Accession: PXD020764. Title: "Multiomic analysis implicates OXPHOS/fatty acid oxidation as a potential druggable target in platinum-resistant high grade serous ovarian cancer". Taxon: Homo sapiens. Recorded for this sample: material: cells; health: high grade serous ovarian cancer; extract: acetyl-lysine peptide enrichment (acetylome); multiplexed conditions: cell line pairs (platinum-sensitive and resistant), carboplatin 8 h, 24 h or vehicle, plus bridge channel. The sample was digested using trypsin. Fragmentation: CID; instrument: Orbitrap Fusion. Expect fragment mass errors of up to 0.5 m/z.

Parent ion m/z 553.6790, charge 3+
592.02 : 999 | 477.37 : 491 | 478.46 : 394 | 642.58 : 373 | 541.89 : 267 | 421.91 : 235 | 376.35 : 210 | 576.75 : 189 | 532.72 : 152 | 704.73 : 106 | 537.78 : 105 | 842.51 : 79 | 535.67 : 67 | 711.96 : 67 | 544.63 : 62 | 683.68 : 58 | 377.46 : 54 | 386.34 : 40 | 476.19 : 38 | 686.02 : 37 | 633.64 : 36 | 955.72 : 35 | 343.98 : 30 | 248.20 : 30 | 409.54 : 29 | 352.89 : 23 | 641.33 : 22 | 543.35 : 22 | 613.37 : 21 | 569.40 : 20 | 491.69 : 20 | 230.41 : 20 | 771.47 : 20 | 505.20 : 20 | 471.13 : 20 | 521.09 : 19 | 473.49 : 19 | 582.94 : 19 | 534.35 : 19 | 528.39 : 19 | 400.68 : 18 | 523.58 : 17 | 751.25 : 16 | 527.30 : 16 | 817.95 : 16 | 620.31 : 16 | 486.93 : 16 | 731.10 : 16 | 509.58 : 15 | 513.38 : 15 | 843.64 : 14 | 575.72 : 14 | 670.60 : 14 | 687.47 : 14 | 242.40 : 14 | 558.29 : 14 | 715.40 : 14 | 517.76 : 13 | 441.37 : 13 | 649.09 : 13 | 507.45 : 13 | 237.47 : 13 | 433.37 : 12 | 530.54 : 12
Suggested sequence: [TMT6plex]-AAAK[Acetyl]SAALQVTK[TMT6plex] [99%]
PTMs: a TMT 6/10/11-plex tag on the N-terminus, acetylation on K4 and a TMT 6/10/11-plex tag on K12
Intensity explained: 61%
Bonds covered: 7 of 11
Observed mass: 1658.015 Da
Annotated peaks:
592.02 : 999 = b10(2+) | 477.37 : 491 = y2 | 478.46 : 394 = ? | 642.58 : 373 = b11(2+) | 541.89 : 267 = ? | 421.91 : 235 = b7(2+) | 376.35 : 210 = y1 | 576.75 : 189 = y3 | 532.72 : 152 = ? | 704.73 : 106 = y4 | 537.78 : 105 = ? | 842.51 : 79 = b7 | 535.67 : 67 = ? | 711.96 : 67 = ? | 544.63 : 62 = ? | 683.68 : 58 = ? | 377.46 : 54 = y1 13C | 386.34 : 40 = b6(2+) | 476.19 : 38 = ? | 686.02 : 37 = ? | 633.64 : 36 = b11-18(2+) | 955.72 : 35 = b8 | 343.98 : 30 = ? | 248.20 : 30 = ? | 409.54 : 29 = y5(2+) | 352.89 : 23 = y4(2+) | 641.33 : 22 = ? | 543.35 : 22 = ? | 613.37 : 21 = b4 | 569.40 : 20 = ? | 491.69 : 20 = ? | 230.41 : 20 = ? | 771.47 : 20 = ? | 505.20 : 20 = ? | 471.13 : 20 = ? | 521.09 : 19 = ? | 473.49 : 19 = ? | 582.94 : 19 = ? | 534.35 : 19 = ? | 528.39 : 19 = ? | 400.68 : 18 = ? | 523.58 : 17 = ? | 751.25 : 16 = ? | 527.30 : 16 = ? | 817.95 : 16 = ? | 620.31 : 16 = ? | 486.93 : 16 = ? | 731.10 : 16 = ? | 509.58 : 15 = ? | 513.38 : 15 = ? | 843.64 : 14 = b7 13C | 575.72 : 14 = ? | 670.60 : 14 = ? | 687.47 : 14 = ? | 242.40 : 14 = ? | 558.29 : 14 = ? | 715.40 : 14 = ? | 517.76 : 13 = ? | 441.37 : 13 = ? | 649.09 : 13 = ? | 507.45 : 13 = ? | 237.47 : 13 = ? | 433.37 : 12 = ? | 530.54 : 12 = ?